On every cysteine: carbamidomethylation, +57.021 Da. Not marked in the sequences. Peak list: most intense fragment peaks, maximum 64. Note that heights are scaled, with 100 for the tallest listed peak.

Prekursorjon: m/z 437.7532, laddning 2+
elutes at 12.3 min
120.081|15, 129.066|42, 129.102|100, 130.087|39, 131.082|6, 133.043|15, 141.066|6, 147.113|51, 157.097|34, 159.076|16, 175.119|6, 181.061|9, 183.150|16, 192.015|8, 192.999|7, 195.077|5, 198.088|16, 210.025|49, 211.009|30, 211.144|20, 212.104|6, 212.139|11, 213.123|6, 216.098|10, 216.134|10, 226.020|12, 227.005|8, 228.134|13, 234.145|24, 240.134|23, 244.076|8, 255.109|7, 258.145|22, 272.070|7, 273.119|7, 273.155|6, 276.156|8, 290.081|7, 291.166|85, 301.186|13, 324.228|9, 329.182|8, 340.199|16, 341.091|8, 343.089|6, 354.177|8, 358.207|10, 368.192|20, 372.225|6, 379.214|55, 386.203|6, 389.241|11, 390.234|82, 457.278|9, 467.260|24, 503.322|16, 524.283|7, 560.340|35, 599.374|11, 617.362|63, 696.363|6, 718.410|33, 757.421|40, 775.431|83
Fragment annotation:
y1 +K	147.113
y2 +S	234.145
y3 +G	291.166
y4 +V	390.234
y5 +I	503.322
y6 +G	560.340
y7 +G	617.362
y8 +T	718.410
y9 +G	775.431
b2 +VG	157.097
b3 +T	258.145
y1-NH3	130.087
y2-H2O	216.134
y3-H2O	273.155
y4-H2O	372.225
y9-H2O	757.421
y9-H2O²⁺	379.214
b3-H2O	240.134
b5-H2O	354.177
b6-H2O	467.260
a2	129.102
internal GT-CO	131.082
internal GT-H2O	141.066
internal GT	159.076
internal GTG-H2O	198.088
internal GTG	216.098
internal GGI	228.134
internal GTGG	273.119
internal TGGI	329.182
First choice: VGTGGIVGSK (0.99)
PTMs: none
Formula: C37H67N11O13
Monoisotopic mass: 873.4920 Da
From protein: Immunoglobulin lambda variable 9-49 (IGLV9-49, A0A0B4J1Y8)
Organism: Homo sapiens
Observed mass: 873.492 Da
Residues whose order the peaks leave open: none

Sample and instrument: Derived from Homo sapiens. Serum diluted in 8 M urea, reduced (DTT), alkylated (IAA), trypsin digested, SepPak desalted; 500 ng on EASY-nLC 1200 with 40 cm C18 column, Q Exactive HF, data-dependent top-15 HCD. Sample details: material: serum; clinical group: HLA-conferred type 1 diabetes risk. The proteins were cleaved with trypsin. Spectra from Q Exactive HF, fragmentation method HCD.